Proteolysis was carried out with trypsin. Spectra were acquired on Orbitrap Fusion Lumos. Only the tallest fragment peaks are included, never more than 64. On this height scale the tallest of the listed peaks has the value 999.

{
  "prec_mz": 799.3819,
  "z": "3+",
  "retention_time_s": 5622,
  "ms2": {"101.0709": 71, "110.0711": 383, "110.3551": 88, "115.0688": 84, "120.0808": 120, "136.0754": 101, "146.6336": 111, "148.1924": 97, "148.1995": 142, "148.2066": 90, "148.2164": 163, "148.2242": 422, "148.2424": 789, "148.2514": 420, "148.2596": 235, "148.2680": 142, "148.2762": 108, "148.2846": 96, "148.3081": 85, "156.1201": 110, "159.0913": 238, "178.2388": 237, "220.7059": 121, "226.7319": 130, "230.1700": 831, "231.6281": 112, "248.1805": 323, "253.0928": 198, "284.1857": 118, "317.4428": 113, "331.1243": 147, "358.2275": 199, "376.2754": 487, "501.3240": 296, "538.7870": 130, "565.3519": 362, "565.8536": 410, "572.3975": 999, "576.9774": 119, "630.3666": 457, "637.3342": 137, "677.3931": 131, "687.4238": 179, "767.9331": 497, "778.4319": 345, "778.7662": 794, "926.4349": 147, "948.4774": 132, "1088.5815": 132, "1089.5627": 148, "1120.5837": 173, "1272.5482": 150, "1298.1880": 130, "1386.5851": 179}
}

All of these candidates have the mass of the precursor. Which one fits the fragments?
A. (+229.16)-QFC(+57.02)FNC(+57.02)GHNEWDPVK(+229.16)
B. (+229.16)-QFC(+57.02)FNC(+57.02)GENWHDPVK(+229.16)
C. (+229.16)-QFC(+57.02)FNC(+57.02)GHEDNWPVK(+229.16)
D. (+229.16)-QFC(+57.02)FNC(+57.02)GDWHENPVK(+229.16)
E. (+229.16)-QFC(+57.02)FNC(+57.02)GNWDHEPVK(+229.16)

B ((+229.16)-QFC(+57.02)FNC(+57.02)GENWHDPVK(+229.16)). Compare the matched b and y ions: 5 for A, 7 for B, 4 for C, 4 for D and 4 for E.

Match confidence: 99%
Fragment matches: 101.0709 [Imm-Q], 110.0711 [Imm-H], 120.0808 [Imm-F], 159.0913 [Imm-W], 230.1700 [intact tag], 358.2275 [b1+], 376.2754 [y1+], 572.3975 [y3+], 637.3342 [a3+], 687.4238 [y4+], 926.4349 [b5+], 1272.5482 [b8+], 1386.5851 [b9+]